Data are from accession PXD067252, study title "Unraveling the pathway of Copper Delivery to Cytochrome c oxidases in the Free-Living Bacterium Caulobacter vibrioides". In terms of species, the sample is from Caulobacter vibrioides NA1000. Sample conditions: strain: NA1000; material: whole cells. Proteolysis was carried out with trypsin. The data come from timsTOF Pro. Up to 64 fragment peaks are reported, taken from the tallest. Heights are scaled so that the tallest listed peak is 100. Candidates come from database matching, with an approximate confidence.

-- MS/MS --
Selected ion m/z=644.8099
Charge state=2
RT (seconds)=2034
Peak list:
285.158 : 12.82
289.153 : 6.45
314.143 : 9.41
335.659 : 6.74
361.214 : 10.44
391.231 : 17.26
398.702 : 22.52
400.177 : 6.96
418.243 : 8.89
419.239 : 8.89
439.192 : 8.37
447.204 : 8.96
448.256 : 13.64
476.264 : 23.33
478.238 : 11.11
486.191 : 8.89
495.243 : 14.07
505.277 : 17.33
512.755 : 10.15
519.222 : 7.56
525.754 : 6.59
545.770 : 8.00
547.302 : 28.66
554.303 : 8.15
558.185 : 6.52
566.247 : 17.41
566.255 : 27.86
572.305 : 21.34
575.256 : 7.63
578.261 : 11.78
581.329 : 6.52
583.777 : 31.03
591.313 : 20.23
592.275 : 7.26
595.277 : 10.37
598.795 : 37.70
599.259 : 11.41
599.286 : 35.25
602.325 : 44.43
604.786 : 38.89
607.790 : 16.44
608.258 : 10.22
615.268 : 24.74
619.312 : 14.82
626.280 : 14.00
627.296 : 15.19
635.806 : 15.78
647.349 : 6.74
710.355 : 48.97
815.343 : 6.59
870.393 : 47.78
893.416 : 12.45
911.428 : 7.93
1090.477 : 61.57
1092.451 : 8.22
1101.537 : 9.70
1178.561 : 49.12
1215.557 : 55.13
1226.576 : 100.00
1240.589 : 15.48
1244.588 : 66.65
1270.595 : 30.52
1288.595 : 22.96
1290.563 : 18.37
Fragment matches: y(3) at 419.24; y(4) at 476.26; y(5) at 547.30; y(6) at 710.36; y(9) at 1090.48; y(10)^2 at 595.28; b(8) at 870.39; p-18^2 at 635.81
Peptide: VVGYC(+57.02)YAGPFR
Match confidence: 0.99
Modified residues: carbamidomethylation on C5; Calculated monoisotopic mass: 1287.6070 Da; Mass error: -1.4 ppm; Intensity explained: 19%; Cleavages seen: 6 of 10; From protein: Phosphinothricin N-acetyltransferase (CCNA_00984, A0A0H3C6W1); Protein positions: 64-74; Organism: Caulobacter vibrioides